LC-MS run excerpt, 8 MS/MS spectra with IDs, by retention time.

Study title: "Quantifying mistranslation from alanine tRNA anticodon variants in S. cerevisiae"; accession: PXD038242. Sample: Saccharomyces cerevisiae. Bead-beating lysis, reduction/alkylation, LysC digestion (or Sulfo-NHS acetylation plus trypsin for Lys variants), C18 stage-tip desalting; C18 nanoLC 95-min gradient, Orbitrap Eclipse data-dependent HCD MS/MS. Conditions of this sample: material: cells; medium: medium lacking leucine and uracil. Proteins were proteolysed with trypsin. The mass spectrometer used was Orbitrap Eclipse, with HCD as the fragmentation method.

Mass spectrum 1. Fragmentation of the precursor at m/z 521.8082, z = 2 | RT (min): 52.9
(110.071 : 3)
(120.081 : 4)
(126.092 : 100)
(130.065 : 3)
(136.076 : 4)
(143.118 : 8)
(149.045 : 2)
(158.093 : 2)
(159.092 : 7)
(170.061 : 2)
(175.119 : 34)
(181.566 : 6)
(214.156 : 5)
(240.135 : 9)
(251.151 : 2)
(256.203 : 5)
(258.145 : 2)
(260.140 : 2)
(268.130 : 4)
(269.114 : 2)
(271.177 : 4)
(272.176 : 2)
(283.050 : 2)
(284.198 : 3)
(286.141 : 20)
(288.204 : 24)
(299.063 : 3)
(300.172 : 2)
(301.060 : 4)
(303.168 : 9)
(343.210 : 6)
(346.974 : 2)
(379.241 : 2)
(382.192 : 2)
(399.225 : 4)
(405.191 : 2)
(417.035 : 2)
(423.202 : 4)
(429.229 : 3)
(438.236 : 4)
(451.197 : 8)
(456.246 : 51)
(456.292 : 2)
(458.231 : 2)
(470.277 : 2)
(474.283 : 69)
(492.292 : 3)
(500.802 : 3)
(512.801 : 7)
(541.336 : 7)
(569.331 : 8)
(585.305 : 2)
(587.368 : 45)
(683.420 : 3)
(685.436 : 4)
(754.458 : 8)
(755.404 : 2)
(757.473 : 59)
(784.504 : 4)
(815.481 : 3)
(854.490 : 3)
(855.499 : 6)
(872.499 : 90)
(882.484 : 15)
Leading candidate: K[Acetyl]DK[Acetyl]IWLR
Conf.: 0.90
Other possibilities: none in contention
Peaks accounted for:
(110.071 : 3) (n/a)
(120.081 : 4) (n/a)
(126.092 : 100) (immonium K(ac)-NH3)
(130.065 : 3) (n/a)
(136.076 : 4) (n/a)
(143.118 : 8) (a1+)
(149.045 : 2) (n/a)
(158.093 : 2) (y1-NH3+)
(159.092 : 7) (immonium W)
(170.061 : 2) (n/a)
(175.119 : 34) (y1+)
(181.566 : 6) (n/a)
(214.156 : 5) (n/a)
(240.135 : 9) (n/a)
(251.151 : 2) (n/a)
(256.203 : 5) (int(K[Acetyl]I-CO))
(258.145 : 2) (a2+)
(260.140 : 2) (n/a)
(268.130 : 4) (b2-H2O+)
(269.114 : 2) (b2-NH3+)
(271.177 : 4) (y2-NH3+)
(272.176 : 2) (int(IW-CO))
(283.050 : 2) (n/a)
(284.198 : 3) (int(K[Acetyl]I))
(286.141 : 20) (b2+)
(288.204 : 24) (y2+)
(299.063 : 3) (n/a)
(300.172 : 2) (int(IW))
(301.060 : 4) (n/a)
(303.168 : 9) (n/a)
(343.210 : 6) (n/a)
(346.974 : 2) (n/a)
(379.241 : 2) (y5++)
(382.192 : 2) (n/a)
(399.225 : 4) (int(DK[Acetyl]I))
(405.191 : 2) (n/a)
(417.035 : 2) (n/a)
(423.202 : 4) (n/a)
(429.229 : 3) (n/a)
(438.236 : 4) (b3-H2O+)
(451.197 : 8) (n/a)
(456.246 : 51) (b3+)
(456.292 : 2) (n/a)
(458.231 : 2) (n/a)
(470.277 : 2) (int(K[Acetyl]IW))
(474.283 : 69) (y3+)
(492.292 : 3) (n/a)
(500.802 : 3) (n/a)
(512.801 : 7) (parent-H2O++)
(541.336 : 7) (a4+)
(569.331 : 8) (b4+)
(585.305 : 2) (int(DK[Acetyl]IW))
(587.368 : 45) (y4+)
(683.420 : 3) (n/a)
(685.436 : 4) (n/a)
(754.458 : 8) (n/a)
(755.404 : 2) (b5+)
(757.473 : 59) (y5+)
(784.504 : 4) (n/a)
(815.481 : 3) (n/a)
(854.490 : 3) (y6-H2O+)
(855.499 : 6) (n/a)
(872.499 : 90) (y6+)
(882.484 : 15) (n/a)

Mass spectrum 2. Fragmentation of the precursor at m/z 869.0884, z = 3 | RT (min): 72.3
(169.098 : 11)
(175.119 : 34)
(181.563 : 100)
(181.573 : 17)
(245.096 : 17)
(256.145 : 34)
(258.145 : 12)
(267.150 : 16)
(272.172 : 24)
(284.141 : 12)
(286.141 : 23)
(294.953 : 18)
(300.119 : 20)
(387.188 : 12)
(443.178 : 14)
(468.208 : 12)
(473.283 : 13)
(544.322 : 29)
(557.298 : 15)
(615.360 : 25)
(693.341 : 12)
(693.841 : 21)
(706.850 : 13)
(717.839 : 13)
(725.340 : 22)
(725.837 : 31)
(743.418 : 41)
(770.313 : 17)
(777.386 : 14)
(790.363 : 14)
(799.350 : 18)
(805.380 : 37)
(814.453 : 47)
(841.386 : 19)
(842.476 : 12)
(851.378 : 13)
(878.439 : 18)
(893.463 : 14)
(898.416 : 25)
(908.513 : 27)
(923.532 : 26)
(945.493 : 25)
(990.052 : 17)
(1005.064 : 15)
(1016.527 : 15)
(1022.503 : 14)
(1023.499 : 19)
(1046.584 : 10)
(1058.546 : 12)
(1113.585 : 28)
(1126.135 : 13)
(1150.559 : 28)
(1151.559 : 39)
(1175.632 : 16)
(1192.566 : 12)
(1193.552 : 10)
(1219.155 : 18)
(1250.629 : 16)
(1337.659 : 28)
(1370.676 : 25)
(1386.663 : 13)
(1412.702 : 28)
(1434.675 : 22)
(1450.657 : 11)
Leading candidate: FFPTDELENVPDSPAMAQAAK[Acetyl]QR with an M+1 precursor
Conf.: 0.95
Other possibilities: none in contention
Peaks accounted for:
(169.098 : 11) (n/a)
(175.119 : 34) (y1+)
(181.563 : 100) (n/a)
(181.573 : 17) (n/a)
(245.096 : 17) (n/a)
(256.145 : 34) (n/a)
(258.145 : 12) (n/a)
(267.150 : 16) (a2+)
(272.172 : 24) (n/a)
(284.141 : 12) (n/a)
(286.141 : 23) (n/a)
(294.953 : 18) (n/a)
(300.119 : 20) (int(PDS))
(387.188 : 12) (n/a)
(443.178 : 14) (int(PTDE))
(468.208 : 12) (int(PDSPA))
(473.283 : 13) (y3+)
(544.322 : 29) (y4+)
(557.298 : 15) (y10++)
(615.360 : 25) (y5+)
(693.341 : 12) (n/a)
(693.841 : 21) (n/a)
(706.850 : 13) (y13++)
(717.839 : 13) (n/a)
(725.340 : 22) (n/a)
(725.837 : 31) (n/a)
(743.418 : 41) (y6+)
(770.313 : 17) (n/a)
(777.386 : 14) (n/a)
(790.363 : 14) (n/a)
(799.350 : 18) (n/a)
(805.380 : 37) (n/a)
(814.453 : 47) (y7+)
(841.386 : 19) (n/a)
(842.476 : 12) (n/a)
(851.378 : 13) (n/a)
(878.439 : 18) (n/a)
(893.463 : 14) (n/a)
(898.416 : 25) (n/a)
(908.513 : 27) (n/a)
(923.532 : 26) (n/a)
(945.493 : 25) (y8+)
(990.052 : 17) (n/a)
(1005.064 : 15) (n/a)
(1016.527 : 15) (y9+)
(1022.503 : 14) (n/a)
(1023.499 : 19) (n/a)
(1046.584 : 10) (n/a)
(1058.546 : 12) (n/a)
(1113.585 : 28) (y10+)
(1126.135 : 13) (n/a)
(1150.559 : 28) (n/a)
(1151.559 : 39) (b21++)
(1175.632 : 16) (n/a)
(1192.566 : 12) (b10+)
(1193.552 : 10) (n/a)
(1219.155 : 18) (n/a)
(1250.629 : 16) (n/a)
(1337.659 : 28) (n/a)
(1370.676 : 25) (n/a)
(1386.663 : 13) (n/a)
(1412.702 : 28) (y13+)
(1434.675 : 22) (n/a)
(1450.657 : 11) (n/a)

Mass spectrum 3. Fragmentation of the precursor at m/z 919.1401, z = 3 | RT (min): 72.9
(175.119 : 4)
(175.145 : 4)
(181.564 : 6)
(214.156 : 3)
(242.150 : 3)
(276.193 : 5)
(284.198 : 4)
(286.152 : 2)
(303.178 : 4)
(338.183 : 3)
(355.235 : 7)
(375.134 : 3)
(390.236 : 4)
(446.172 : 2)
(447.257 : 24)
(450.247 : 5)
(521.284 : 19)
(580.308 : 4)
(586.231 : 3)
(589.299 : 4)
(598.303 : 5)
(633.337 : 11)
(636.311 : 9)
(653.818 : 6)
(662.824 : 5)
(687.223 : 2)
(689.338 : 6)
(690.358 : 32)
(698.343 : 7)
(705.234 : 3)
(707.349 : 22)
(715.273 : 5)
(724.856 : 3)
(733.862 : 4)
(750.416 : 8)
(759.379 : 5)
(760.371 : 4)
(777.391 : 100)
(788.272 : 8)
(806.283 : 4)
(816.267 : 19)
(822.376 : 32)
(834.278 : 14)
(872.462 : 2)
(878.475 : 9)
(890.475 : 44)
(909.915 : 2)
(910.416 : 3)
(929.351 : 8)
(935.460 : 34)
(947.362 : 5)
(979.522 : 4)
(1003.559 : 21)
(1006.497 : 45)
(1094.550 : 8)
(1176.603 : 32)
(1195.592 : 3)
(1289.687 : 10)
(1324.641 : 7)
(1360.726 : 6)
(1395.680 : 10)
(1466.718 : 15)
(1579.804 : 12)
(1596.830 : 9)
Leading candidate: LSHLEK[Acetyl]QTDTEAAIK[Acetyl]ALDADAFQR
Conf.: 0.90
Other possibilities: none in contention
Peaks accounted for:
(175.119 : 4) (y1+)
(175.145 : 4) (n/a)
(181.564 : 6) (n/a)
(214.156 : 3) (int(K[Acetyl]A-CO))
(242.150 : 3) (int(K[Acetyl]A))
(276.193 : 5) (n/a)
(284.198 : 4) (int(IK[Acetyl]))
(286.152 : 2) (y2-NH3+)
(303.178 : 4) (y2+)
(338.183 : 3) (b3+)
(355.235 : 7) (int(AIK[Acetyl]))
(375.134 : 3) (n/a)
(390.236 : 4) (n/a)
(446.172 : 2) (n/a)
(447.257 : 24) (n/a)
(450.247 : 5) (y3+)
(521.284 : 19) (y4+)
(580.308 : 4) (b5+)
(586.231 : 3) (n/a)
(589.299 : 4) (b10-H2O++)
(598.303 : 5) (b10++)
(633.337 : 11) (n/a)
(636.311 : 9) (y5+)
(653.818 : 6) (b11-H2O++)
(662.824 : 5) (b11++)
(687.223 : 2) (n/a)
(689.338 : 6) (y6-H2O+)
(690.358 : 32) (n/a)
(698.343 : 7) (b12++)
(705.234 : 3) (n/a)
(707.349 : 22) (y6+)
(715.273 : 5) (n/a)
(724.856 : 3) (b13-H2O++)
(733.862 : 4) (b13++)
(750.416 : 8) (b6+)
(759.379 : 5) (n/a)
(760.371 : 4) (n/a)
(777.391 : 100) (n/a)
(788.272 : 8) (n/a)
(806.283 : 4) (n/a)
(816.267 : 19) (n/a)
(822.376 : 32) (y7+)
(834.278 : 14) (n/a)
(872.462 : 2) (n/a)
(878.475 : 9) (b7+)
(890.475 : 44) (n/a)
(909.915 : 2) (n/a)
(910.416 : 3) (n/a)
(929.351 : 8) (n/a)
(935.460 : 34) (y8+)
(947.362 : 5) (n/a)
(979.522 : 4) (b8+)
(1003.559 : 21) (n/a)
(1006.497 : 45) (y9+)
(1094.550 : 8) (b9+)
(1176.603 : 32) (y10+)
(1195.592 : 3) (b10+)
(1289.687 : 10) (y11+)
(1324.641 : 7) (b11+)
(1360.726 : 6) (y12+)
(1395.680 : 10) (b12+)
(1466.718 : 15) (b13+)
(1579.804 : 12) (b14+)
(1596.830 : 9) (n/a)

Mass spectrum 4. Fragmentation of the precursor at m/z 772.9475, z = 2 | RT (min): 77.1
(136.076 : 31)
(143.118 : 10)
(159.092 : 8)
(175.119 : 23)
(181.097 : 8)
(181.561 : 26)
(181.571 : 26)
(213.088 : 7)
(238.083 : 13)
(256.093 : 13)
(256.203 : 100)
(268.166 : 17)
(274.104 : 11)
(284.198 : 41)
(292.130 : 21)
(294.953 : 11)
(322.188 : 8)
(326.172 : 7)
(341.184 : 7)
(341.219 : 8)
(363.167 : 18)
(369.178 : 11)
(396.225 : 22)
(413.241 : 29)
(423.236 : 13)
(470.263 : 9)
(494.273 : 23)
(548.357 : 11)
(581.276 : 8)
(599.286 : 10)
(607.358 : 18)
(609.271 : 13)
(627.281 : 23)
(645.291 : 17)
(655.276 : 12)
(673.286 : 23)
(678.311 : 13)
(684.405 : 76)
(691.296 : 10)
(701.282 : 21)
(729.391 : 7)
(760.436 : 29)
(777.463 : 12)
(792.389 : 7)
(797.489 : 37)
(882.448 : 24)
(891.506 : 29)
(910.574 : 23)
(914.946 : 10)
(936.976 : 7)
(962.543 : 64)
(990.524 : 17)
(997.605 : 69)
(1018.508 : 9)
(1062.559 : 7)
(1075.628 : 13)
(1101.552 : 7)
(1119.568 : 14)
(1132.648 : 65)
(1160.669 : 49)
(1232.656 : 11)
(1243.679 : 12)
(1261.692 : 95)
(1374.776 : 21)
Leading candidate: K[Acetyl]LEGLANK[Acetyl]LATFR
Conf.: 0.90
Other possibilities: none in contention
Peaks accounted for:
(136.076 : 31) (n/a)
(143.118 : 10) (a1+)
(159.092 : 8) (n/a)
(175.119 : 23) (y1+)
(181.097 : 8) (n/a)
(181.561 : 26) (n/a)
(181.571 : 26) (n/a)
(213.088 : 7) (n/a)
(238.083 : 13) (n/a)
(256.093 : 13) (n/a)
(256.203 : 100) (a2+)
(268.166 : 17) (n/a)
(274.104 : 11) (n/a)
(284.198 : 41) (b2+)
(292.130 : 21) (n/a)
(294.953 : 11) (n/a)
(322.188 : 8) (y2+)
(326.172 : 7) (n/a)
(341.184 : 7) (n/a)
(341.219 : 8) (n/a)
(363.167 : 18) (n/a)
(369.178 : 11) (n/a)
(396.225 : 22) (n/a)
(413.241 : 29) (b3+)
(423.236 : 13) (y3+)
(470.263 : 9) (b4+)
(494.273 : 23) (y4+)
(548.357 : 11) (n/a)
(581.276 : 8) (n/a)
(599.286 : 10) (n/a)
(607.358 : 18) (y5+)
(609.271 : 13) (n/a)
(627.281 : 23) (n/a)
(645.291 : 17) (n/a)
(655.276 : 12) (n/a)
(673.286 : 23) (n/a)
(678.311 : 13) (n/a)
(684.405 : 76) (n/a)
(691.296 : 10) (n/a)
(701.282 : 21) (n/a)
(729.391 : 7) (n/a)
(760.436 : 29) (y6-NH3+)
(777.463 : 12) (y6+)
(792.389 : 7) (n/a)
(797.489 : 37) (n/a)
(882.448 : 24) (n/a)
(891.506 : 29) (y7+)
(910.574 : 23) (n/a)
(914.946 : 10) (n/a)
(936.976 : 7) (n/a)
(962.543 : 64) (y8+)
(990.524 : 17) (n/a)
(997.605 : 69) (n/a)
(1018.508 : 9) (n/a)
(1062.559 : 7) (n/a)
(1075.628 : 13) (y9+)
(1101.552 : 7) (n/a)
(1119.568 : 14) (n/a)
(1132.648 : 65) (y10+)
(1160.669 : 49) (n/a)
(1232.656 : 11) (n/a)
(1243.679 : 12) (y11-H2O+)
(1261.692 : 95) (y11+)
(1374.776 : 21) (y12+)

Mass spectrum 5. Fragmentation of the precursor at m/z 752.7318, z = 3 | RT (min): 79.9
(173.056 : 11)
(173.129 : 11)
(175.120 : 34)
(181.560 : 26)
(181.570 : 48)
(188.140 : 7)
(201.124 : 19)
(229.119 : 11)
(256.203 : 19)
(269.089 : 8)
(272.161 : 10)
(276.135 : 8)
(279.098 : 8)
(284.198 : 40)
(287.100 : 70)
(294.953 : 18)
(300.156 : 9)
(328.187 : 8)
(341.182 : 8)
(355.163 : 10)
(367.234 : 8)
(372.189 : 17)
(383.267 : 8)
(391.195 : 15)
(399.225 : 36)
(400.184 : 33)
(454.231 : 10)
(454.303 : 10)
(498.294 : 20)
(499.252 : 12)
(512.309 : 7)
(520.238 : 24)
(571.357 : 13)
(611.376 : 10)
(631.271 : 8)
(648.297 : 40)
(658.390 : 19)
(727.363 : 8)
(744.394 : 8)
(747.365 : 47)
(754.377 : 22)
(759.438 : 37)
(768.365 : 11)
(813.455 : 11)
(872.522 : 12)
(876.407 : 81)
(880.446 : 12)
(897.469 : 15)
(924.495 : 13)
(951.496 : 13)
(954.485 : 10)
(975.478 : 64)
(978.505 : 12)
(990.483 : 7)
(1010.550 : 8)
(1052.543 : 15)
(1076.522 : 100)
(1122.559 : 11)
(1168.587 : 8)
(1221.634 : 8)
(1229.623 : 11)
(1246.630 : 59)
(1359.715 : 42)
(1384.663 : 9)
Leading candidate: DGNIVDLK[Acetyl]IK[Acetyl]TVEVQETDR
Conf.: 0.90
Other possibilities: none in contention
Peaks accounted for:
(173.056 : 11) (b2+)
(173.129 : 11) (int(TV-CO))
(175.120 : 34) (y1+)
(181.560 : 26) (n/a)
(181.570 : 48) (n/a)
(188.140 : 7) (n/a)
(201.124 : 19) (int(TV))
(229.119 : 11) (int(DL))
(256.203 : 19) (int(LK[Acetyl]-CO))
(269.089 : 8) (b3-H2O+)
(272.161 : 10) (int(K[Acetyl]T))
(276.135 : 8) (n/a)
(279.098 : 8) (n/a)
(284.198 : 40) (int(LK[Acetyl]))
(287.100 : 70) (b3+)
(294.953 : 18) (n/a)
(300.156 : 9) (n/a)
(328.187 : 8) (int(IVD))
(341.182 : 8) (n/a)
(355.163 : 10) (n/a)
(367.234 : 8) (n/a)
(372.189 : 17) (a4+)
(383.267 : 8) (n/a)
(391.195 : 15) (y3+)
(399.225 : 36) (int(DLK[Acetyl]))
(400.184 : 33) (b4+)
(454.231 : 10) (n/a)
(454.303 : 10) (int(K[Acetyl]IK[Acetyl]))
(498.294 : 20) (int(VDLK[Acetyl]))
(499.252 : 12) (b5+)
(512.309 : 7) (int(DLK[Acetyl]I))
(520.238 : 24) (y4+)
(571.357 : 13) (n/a)
(611.376 : 10) (n/a)
(631.271 : 8) (y5-NH3+)
(648.297 : 40) (y5+)
(658.390 : 19) (n/a)
(727.363 : 8) (b7+)
(744.394 : 8) (n/a)
(747.365 : 47) (y6+)
(754.377 : 22) (n/a)
(759.438 : 37) (n/a)
(768.365 : 11) (n/a)
(813.455 : 11) (n/a)
(872.522 : 12) (n/a)
(876.407 : 81) (y7+)
(880.446 : 12) (b8-NH3+)
(897.469 : 15) (b8+)
(924.495 : 13) (b16-H2O++)
(951.496 : 13) (n/a)
(954.485 : 10) (n/a)
(975.478 : 64) (y8+)
(978.505 : 12) (n/a)
(990.483 : 7) (n/a)
(1010.550 : 8) (b9+)
(1052.543 : 15) (n/a)
(1076.522 : 100) (y9+)
(1122.559 : 11) (n/a)
(1168.587 : 8) (n/a)
(1221.634 : 8) (n/a)
(1229.623 : 11) (n/a)
(1246.630 : 59) (y10+)
(1359.715 : 42) (y11+)
(1384.663 : 9) (n/a)

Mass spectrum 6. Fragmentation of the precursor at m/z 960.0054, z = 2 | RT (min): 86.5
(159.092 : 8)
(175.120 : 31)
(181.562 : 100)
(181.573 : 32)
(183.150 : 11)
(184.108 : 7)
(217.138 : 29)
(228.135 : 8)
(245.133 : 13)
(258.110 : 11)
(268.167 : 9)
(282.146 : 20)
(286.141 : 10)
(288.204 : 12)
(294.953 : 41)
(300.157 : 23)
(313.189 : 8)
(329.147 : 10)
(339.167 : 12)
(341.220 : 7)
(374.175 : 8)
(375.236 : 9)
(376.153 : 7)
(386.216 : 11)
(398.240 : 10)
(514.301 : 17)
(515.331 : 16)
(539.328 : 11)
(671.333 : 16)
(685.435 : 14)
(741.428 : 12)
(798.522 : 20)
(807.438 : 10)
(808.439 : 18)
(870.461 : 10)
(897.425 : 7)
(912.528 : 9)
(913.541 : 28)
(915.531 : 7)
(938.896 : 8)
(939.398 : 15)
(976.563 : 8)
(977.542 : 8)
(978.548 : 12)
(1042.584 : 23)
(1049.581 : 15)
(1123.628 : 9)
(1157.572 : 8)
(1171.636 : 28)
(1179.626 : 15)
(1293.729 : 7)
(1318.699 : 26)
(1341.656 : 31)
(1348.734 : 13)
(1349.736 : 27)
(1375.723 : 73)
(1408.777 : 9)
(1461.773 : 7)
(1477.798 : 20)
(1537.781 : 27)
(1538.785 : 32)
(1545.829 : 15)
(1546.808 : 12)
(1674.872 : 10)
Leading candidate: MLEK[Acetyl]GFEEDIK[Acetyl]NIIR
Conf.: 0.90
Other possibilities: none in contention
Peaks accounted for:
(159.092 : 8) (n/a)
(175.120 : 31) (y1+)
(181.562 : 100) (n/a)
(181.573 : 32) (n/a)
(183.150 : 11) (n/a)
(184.108 : 7) (n/a)
(217.138 : 29) (a2+)
(228.135 : 8) (n/a)
(245.133 : 13) (b2+)
(258.110 : 11) (n/a)
(268.167 : 9) (n/a)
(282.146 : 20) (n/a)
(286.141 : 10) (n/a)
(288.204 : 12) (y2+)
(294.953 : 41) (n/a)
(300.157 : 23) (n/a)
(313.189 : 8) (n/a)
(329.147 : 10) (n/a)
(339.167 : 12) (n/a)
(341.220 : 7) (int(NII))
(374.175 : 8) (b3+)
(375.236 : 9) (n/a)
(376.153 : 7) (n/a)
(386.216 : 11) (n/a)
(398.240 : 10) (int(IK[Acetyl]N))
(514.301 : 17) (n/a)
(515.331 : 16) (y4+)
(539.328 : 11) (n/a)
(671.333 : 16) (n/a)
(685.435 : 14) (y5+)
(741.428 : 12) (n/a)
(798.522 : 20) (y6+)
(807.438 : 10) (n/a)
(808.439 : 18) (n/a)
(870.461 : 10) (n/a)
(897.425 : 7) (n/a)
(912.528 : 9) (n/a)
(913.541 : 28) (y7+)
(915.531 : 7) (n/a)
(938.896 : 8) (n/a)
(939.398 : 15) (n/a)
(976.563 : 8) (n/a)
(977.542 : 8) (n/a)
(978.548 : 12) (n/a)
(1042.584 : 23) (y8+)
(1049.581 : 15) (n/a)
(1123.628 : 9) (n/a)
(1157.572 : 8) (n/a)
(1171.636 : 28) (y9+)
(1179.626 : 15) (n/a)
(1293.729 : 7) (n/a)
(1318.699 : 26) (y10+)
(1341.656 : 31) (n/a)
(1348.734 : 13) (n/a)
(1349.736 : 27) (n/a)
(1375.723 : 73) (y11+)
(1408.777 : 9) (n/a)
(1461.773 : 7) (n/a)
(1477.798 : 20) (n/a)
(1537.781 : 27) (n/a)
(1538.785 : 32) (n/a)
(1545.829 : 15) (y12+)
(1546.808 : 12) (n/a)
(1674.872 : 10) (y13+)

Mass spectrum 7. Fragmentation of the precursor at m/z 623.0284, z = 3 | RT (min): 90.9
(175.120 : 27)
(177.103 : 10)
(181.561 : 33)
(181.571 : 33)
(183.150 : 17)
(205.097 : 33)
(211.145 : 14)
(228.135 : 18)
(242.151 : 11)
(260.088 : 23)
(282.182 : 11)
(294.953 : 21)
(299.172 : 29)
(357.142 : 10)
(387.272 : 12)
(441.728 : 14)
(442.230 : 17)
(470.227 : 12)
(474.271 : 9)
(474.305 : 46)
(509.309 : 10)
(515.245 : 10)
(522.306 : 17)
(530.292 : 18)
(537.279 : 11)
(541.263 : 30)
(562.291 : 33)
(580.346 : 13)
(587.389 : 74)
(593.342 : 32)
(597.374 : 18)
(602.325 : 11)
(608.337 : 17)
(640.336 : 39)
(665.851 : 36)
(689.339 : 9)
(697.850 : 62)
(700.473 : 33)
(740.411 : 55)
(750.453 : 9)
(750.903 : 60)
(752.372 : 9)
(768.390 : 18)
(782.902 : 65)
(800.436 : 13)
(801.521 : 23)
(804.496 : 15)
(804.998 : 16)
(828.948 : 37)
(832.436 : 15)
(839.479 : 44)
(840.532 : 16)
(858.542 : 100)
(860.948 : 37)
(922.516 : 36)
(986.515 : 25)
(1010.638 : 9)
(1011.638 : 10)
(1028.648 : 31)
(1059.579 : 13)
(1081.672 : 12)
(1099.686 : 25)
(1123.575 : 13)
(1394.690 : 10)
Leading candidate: SGDPLAGK[Acetyl]AK[Acetyl]GTILSLVR
Conf.: 0.90
Other possibilities: none in contention
Peaks accounted for:
(175.120 : 27) (y1+)
(177.103 : 10) (n/a)
(181.561 : 33) (n/a)
(181.571 : 33) (n/a)
(183.150 : 17) (n/a)
(205.097 : 33) (n/a)
(211.145 : 14) (n/a)
(228.135 : 18) (n/a)
(242.151 : 11) (int(LAG))
(260.088 : 23) (b3+)
(282.182 : 11) (int(PLA))
(294.953 : 21) (n/a)
(299.172 : 29) (int(AGK[Acetyl]))
(357.142 : 10) (b4+)
(387.272 : 12) (y3+)
(441.728 : 14) (n/a)
(442.230 : 17) (a5+)
(470.227 : 12) (b5+)
(474.271 : 9) (n/a)
(474.305 : 46) (y4+)
(509.309 : 10) (int(PLAGK[Acetyl]))
(515.245 : 10) (n/a)
(522.306 : 17) (n/a)
(530.292 : 18) (n/a)
(537.279 : 11) (n/a)
(541.263 : 30) (b6+)
(562.291 : 33) (n/a)
(580.346 : 13) (int(PLAGK[Acetyl]A))
(587.389 : 74) (y5+)
(593.342 : 32) (n/a)
(597.374 : 18) (n/a)
(602.325 : 11) (n/a)
(608.337 : 17) (n/a)
(640.336 : 39) (n/a)
(665.851 : 36) (n/a)
(689.339 : 9) (n/a)
(697.850 : 62) (n/a)
(700.473 : 33) (y6+)
(740.411 : 55) (n/a)
(750.453 : 9) (n/a)
(750.903 : 60) (n/a)
(752.372 : 9) (n/a)
(768.390 : 18) (b8+)
(782.902 : 65) (n/a)
(800.436 : 13) (n/a)
(801.521 : 23) (y7+)
(804.496 : 15) (y15++)
(804.998 : 16) (y15++ M+1)
(828.948 : 37) (n/a)
(832.436 : 15) (n/a)
(839.479 : 44) (n/a)
(840.532 : 16) (y8-H2O+)
(858.542 : 100) (y8+)
(860.948 : 37) (n/a)
(922.516 : 36) (n/a)
(986.515 : 25) (n/a)
(1010.638 : 9) (y9-H2O+)
(1011.638 : 10) (y9-H2O+ M+1)
(1028.648 : 31) (y9+)
(1059.579 : 13) (n/a)
(1081.672 : 12) (y10-H2O+)
(1099.686 : 25) (y10+)
(1123.575 : 13) (n/a)
(1394.690 : 10) (n/a)

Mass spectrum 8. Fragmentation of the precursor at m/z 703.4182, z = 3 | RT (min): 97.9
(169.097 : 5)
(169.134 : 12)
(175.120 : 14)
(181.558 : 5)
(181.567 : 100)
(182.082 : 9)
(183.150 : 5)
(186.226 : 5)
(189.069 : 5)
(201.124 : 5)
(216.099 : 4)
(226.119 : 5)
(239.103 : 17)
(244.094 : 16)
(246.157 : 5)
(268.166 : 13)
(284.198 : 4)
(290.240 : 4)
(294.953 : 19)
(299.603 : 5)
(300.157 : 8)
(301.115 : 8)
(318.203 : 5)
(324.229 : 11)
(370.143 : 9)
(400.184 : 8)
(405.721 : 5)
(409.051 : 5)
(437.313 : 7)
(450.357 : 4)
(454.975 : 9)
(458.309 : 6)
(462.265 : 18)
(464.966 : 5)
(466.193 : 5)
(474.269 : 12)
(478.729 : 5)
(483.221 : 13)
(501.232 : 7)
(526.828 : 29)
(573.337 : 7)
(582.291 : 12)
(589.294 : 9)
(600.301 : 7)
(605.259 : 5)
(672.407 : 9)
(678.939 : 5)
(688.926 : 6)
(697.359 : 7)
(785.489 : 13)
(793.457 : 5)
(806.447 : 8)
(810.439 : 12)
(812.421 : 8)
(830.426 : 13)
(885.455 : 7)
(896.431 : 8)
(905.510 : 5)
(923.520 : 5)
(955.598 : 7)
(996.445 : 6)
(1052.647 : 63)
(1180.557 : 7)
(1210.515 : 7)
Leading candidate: LSLSETAQILPK[Acetyl]IVDLK[Acetyl]R
Conf.: 0.90
Other possibilities: none in contention
Peaks accounted for:
(169.097 : 5) (n/a)
(169.134 : 12) (n/a)
(175.120 : 14) (y1+)
(181.558 : 5) (n/a)
(181.567 : 100) (n/a)
(182.082 : 9) (n/a)
(183.150 : 5) (n/a)
(186.226 : 5) (n/a)
(189.069 : 5) (n/a)
(201.124 : 5) (b2+)
(216.099 : 4) (n/a)
(226.119 : 5) (n/a)
(239.103 : 17) (n/a)
(244.094 : 16) (n/a)
(246.157 : 5) (n/a)
(268.166 : 13) (n/a)
(284.198 : 4) (n/a)
(290.240 : 4) (n/a)
(294.953 : 19) (n/a)
(299.603 : 5) (n/a)
(300.157 : 8) (n/a)
(301.115 : 8) (n/a)
(318.203 : 5) (n/a)
(324.229 : 11) (int(ILP))
(370.143 : 9) (n/a)
(400.184 : 8) (n/a)
(405.721 : 5) (n/a)
(409.051 : 5) (n/a)
(437.313 : 7) (n/a)
(450.357 : 4) (n/a)
(454.975 : 9) (n/a)
(458.309 : 6) (y3+)
(462.265 : 18) (n/a)
(464.966 : 5) (n/a)
(466.193 : 5) (n/a)
(474.269 : 12) (n/a)
(478.729 : 5) (n/a)
(483.221 : 13) (n/a)
(501.232 : 7) (n/a)
(526.828 : 29) (y8++)
(573.337 : 7) (y4+)
(582.291 : 12) (n/a)
(589.294 : 9) (n/a)
(600.301 : 7) (n/a)
(605.259 : 5) (n/a)
(672.407 : 9) (y5+)
(678.939 : 5) (n/a)
(688.926 : 6) (n/a)
(697.359 : 7) (n/a)
(785.489 : 13) (y6+)
(793.457 : 5) (n/a)
(806.447 : 8) (n/a)
(810.439 : 12) (n/a)
(812.421 : 8) (b8-H2O+)
(830.426 : 13) (b8+)
(885.455 : 7) (n/a)
(896.431 : 8) (n/a)
(905.510 : 5) (n/a)
(923.520 : 5) (n/a)
(955.598 : 7) (y7+)
(996.445 : 6) (n/a)
(1052.647 : 63) (y8+)
(1180.557 : 7) (n/a)
(1210.515 : 7) (n/a)